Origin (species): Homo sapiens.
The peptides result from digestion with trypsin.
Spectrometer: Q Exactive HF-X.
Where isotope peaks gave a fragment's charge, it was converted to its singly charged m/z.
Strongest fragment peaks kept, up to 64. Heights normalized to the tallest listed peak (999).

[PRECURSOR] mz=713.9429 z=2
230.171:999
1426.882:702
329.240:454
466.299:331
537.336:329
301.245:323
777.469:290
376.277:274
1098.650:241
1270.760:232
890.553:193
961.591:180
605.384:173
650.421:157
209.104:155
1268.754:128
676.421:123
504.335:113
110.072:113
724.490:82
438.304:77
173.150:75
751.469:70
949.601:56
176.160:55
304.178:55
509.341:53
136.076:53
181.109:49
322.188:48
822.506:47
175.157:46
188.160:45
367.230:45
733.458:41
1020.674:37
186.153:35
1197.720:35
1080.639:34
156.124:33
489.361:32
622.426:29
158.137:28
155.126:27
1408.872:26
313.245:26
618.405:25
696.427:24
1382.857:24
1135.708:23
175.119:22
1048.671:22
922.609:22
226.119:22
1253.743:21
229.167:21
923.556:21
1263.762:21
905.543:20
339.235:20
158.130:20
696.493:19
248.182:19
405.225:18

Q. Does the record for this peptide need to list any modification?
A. Yep: a TMT 6/10/11-plex tag on the N-terminus and a TMT 6/10/11-plex tag on K9.

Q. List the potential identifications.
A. {"(+229.16)-VHAITATQK(+229.16)": "confident"}

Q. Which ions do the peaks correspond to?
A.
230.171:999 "tag ion"
1426.882:702 "parent"
329.240:454 "b1"
466.299:331 "b2"
537.336:329 "b3"
301.245:323 "a1"
777.469:290 "y5"
376.277:274 "y1"
1098.650:241 "y8"
1270.760:232 "?"
890.553:193 "y6"
961.591:180 "y7"
605.384:173 "y3"
650.421:157 "b4"
209.104:155 "int(HA)"
1268.754:128 "?"
676.421:123 "y4"
504.335:113 "y2"
110.072:113 "Imm-H"
724.490:82 "?"
438.304:77 "a2"
173.150:75 "?"
751.469:70 "b5"
949.601:56 "?"
176.160:55 "?"
304.178:55 "?"
509.341:53 "a3"
136.076:53 "?"
181.109:49 "int(HA-28)"
322.188:48 "int(HAI)"
822.506:47 "b6"
175.157:46 "?"
188.160:45 "?"
367.230:45 "b5-18(2+)"
733.458:41 "b5-18"
1020.674:37 "?"
186.153:35 "?"
1197.720:35 "?"
1080.639:34 "y8-18"
156.124:33 "?"
489.361:32 "?"
622.426:29 "a4"
158.137:28 "?"
155.126:27 "?"
1408.872:26 "?"
313.245:26 "?"
618.405:25 "?"
696.427:24 "?"
1382.857:24 "?"
1135.708:23 "?"
175.119:22 "?"
1048.671:22 "?"
922.609:22 "?"
226.119:22 "?"
1253.743:21 "?"
229.167:21 "?"
923.556:21 "b7"
1263.762:21 "?"
905.543:20 "b7-18"
339.235:20 "?"
158.130:20 "?"
696.493:19 "?"
248.182:19 "?"
405.225:18 "?"

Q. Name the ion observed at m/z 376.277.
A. For m/z 376.277, the assignment is y1: the last residue (K), charge 1+.

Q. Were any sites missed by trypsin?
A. No, none.